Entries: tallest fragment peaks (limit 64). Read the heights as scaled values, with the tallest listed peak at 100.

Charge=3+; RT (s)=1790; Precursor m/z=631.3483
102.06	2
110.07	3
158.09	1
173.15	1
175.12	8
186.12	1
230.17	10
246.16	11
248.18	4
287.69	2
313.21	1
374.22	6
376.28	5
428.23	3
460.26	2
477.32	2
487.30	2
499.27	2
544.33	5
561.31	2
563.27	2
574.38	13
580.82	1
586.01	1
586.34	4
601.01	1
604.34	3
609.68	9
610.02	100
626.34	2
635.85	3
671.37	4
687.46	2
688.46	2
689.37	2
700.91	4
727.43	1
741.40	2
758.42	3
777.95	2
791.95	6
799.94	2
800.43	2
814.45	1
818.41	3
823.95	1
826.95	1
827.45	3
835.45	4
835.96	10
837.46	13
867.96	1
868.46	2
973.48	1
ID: [TMT6plex]-M[Oxidation]DALENQLK[TMT6plex]EAR
Confidence: probable, 90%
Modifications: a TMT 6/10/11-plex tag on the N-terminus, oxidation on M1 and a TMT 6/10/11-plex tag on K9
Elemental formula: C74[13C]8H140N20[15N]2O26S
Error: -0.4 ppm
From protein: Tropomyosin (A4URH3)
Residues: 141-152
Neutral mass: 1891.023 Da
Peak annotations:
E immonium	102.06
y1-NH3	158.09
y1	175.12
cleaved tag	230.17
y2	246.16
b2-CH4SO	428.23
y6²⁺	487.30
b3-CH4SO	499.27
y7²⁺	544.33
b3	563.27
parent-CH4SO³⁺	610.02
y10²⁺	700.91
b5-CH4SO	741.40
y11²⁺	758.42
b10²⁺	823.95

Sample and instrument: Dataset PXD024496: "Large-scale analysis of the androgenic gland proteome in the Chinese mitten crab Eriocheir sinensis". The biological material was derived from Eriocheir sinensis. Experimental condition: material: androgenic gland. Protease used: trypsin. Fragment spectra were generated by HCD and measured on Q Exactive HF.